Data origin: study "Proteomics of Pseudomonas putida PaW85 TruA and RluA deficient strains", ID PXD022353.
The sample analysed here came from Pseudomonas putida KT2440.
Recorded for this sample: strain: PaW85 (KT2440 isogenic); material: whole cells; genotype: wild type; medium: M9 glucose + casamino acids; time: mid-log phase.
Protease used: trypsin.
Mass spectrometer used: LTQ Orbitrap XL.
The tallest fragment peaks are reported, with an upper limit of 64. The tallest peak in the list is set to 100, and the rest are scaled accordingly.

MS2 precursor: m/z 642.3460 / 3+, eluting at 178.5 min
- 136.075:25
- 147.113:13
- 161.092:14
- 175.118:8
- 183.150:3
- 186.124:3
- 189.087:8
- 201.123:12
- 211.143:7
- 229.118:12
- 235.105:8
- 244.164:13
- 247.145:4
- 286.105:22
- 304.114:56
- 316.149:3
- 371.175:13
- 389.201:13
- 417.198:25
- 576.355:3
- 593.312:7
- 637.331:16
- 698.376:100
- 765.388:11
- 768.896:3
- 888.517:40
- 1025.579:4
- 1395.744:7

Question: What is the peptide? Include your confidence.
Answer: TSDLIPLC[Carbamidomethyl]HPLMLTSVK
How sure: 99%

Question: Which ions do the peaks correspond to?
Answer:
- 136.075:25 unassigned
- 147.113:13 y1
- 161.092:14 a2
- 175.118:8 unassigned
- 183.150:3 int(IP-CO)
- 186.124:3 unassigned
- 189.087:8 b2
- 201.123:12 int(DL-CO)
- 211.143:7 int(IP)
- 229.118:12 int(DL)
- 235.105:8 unassigned
- 244.164:13 unassigned
- 247.145:4 unassigned
- 286.105:22 b3-H2O
- 304.114:56 b3
- 316.149:3 int(SDL)
- 371.175:13 int(PLC[Carbamidomethyl])
- 389.201:13 a4
- 417.198:25 b4
- 576.355:3 unassigned
- 593.312:7 y10²⁺
- 637.331:16 unassigned
- 698.376:100 y12²⁺
- 765.388:11 unassigned
- 768.896:3 unassigned
- 888.517:40 y8
- 1025.579:4 y9
- 1395.744:7 y12

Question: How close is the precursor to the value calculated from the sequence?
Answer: The m/z should be 642.3460 in theory, so the error is 0.0 ppm.

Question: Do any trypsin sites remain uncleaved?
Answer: No, none.